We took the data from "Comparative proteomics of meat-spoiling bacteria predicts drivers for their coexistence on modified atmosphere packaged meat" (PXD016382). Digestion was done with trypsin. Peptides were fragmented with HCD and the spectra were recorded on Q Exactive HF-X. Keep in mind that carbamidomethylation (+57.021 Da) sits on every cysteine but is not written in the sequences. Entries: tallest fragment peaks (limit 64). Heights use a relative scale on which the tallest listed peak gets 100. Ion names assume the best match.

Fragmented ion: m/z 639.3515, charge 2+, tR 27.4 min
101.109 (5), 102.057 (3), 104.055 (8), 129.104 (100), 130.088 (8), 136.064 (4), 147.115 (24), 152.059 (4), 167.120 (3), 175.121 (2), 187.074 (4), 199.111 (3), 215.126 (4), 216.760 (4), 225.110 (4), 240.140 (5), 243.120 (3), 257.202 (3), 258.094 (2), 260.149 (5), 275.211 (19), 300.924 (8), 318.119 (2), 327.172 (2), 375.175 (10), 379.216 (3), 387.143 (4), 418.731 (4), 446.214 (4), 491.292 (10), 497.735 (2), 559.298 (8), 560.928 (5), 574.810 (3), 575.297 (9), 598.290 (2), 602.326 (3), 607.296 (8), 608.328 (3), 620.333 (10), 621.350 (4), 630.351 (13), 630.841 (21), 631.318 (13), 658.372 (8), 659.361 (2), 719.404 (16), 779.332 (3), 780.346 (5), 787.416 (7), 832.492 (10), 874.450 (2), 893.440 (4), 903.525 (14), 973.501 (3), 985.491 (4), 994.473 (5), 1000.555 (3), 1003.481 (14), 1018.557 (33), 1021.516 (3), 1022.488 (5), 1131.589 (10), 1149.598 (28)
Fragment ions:
147.115,y1
275.211,y2
491.292,y4
620.333,y5
719.404,y6
832.492,y7
903.525,y8
1018.557,y9
1149.598,y10
575.297,y10^2
260.149,b2
375.175,b3
446.214,b4
559.298,b5
658.372,b6
787.416,b7
874.450,b8
1003.481,b9
1131.589,b10
129.104,y1-H2O
130.088,y1-NH3
257.202,y2-H2O
602.326,y5-H2O
1000.555,y9-H2O
243.120,b2-NH3
985.491,b9-H2O
101.109,a1
630.351,parent-H2O^2
630.841,parent-NH3^2
187.074,internal DA
318.119,internal MDA
102.057,imm E
104.055,imm M
Rank 1: KMDALVESEKK (near certain, 99%)
PTMs: none | Elemental formula: C54H96N14O19S | Precursor error: +14.7 ppm | Intensity explained: 77% | Cleavages seen: 10 of 10 | From protein: Small ribosomal subunit protein uS19 (rpsS, A0A2R7ZUA7)